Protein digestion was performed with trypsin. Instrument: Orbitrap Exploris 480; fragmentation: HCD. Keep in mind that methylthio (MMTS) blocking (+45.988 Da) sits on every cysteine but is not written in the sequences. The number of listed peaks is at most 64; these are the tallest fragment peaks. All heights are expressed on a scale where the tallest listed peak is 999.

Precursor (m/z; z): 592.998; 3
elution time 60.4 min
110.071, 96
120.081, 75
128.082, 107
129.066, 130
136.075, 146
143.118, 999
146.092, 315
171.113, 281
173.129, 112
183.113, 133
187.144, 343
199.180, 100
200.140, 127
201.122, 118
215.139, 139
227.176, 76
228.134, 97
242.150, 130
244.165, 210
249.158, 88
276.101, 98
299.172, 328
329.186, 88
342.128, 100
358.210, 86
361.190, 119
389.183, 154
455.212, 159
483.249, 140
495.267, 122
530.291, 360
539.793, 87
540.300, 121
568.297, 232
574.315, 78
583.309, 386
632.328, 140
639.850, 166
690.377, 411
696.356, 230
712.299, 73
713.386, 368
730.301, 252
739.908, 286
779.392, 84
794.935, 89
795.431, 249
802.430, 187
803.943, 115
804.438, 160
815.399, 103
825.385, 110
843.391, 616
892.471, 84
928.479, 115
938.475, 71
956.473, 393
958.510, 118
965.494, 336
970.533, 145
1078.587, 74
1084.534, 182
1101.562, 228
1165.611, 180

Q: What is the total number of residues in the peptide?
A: A total of 16 residues.

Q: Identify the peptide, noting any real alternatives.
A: GIQVTLSIYGLHHNPK [high]

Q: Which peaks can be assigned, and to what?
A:
244.165	y2
358.210	y3
495.267	y4
632.328	y5
802.430	y7
965.494	y8
483.249	y8²⁺
1078.587	y9
539.793	y9²⁺
1165.611	y10
583.309	y10²⁺
639.850	y11²⁺
690.377	y12²⁺
739.908	y13²⁺
803.943	y14²⁺
171.113	b2
299.172	b3
794.935	y14-H2O²⁺
795.431	y14-NH3²⁺
143.118	a2
173.129	internal VT-CO
183.113	internal VT-H2O
187.144	internal TL-CO
200.140	internal QV-CO
201.122	internal VT
215.139	internal TL
228.134	internal QV
242.150	internal IQ
110.071	immonium H
136.075	immonium Y
804.438	y14²⁺ isotope

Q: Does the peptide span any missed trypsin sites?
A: No missed sites.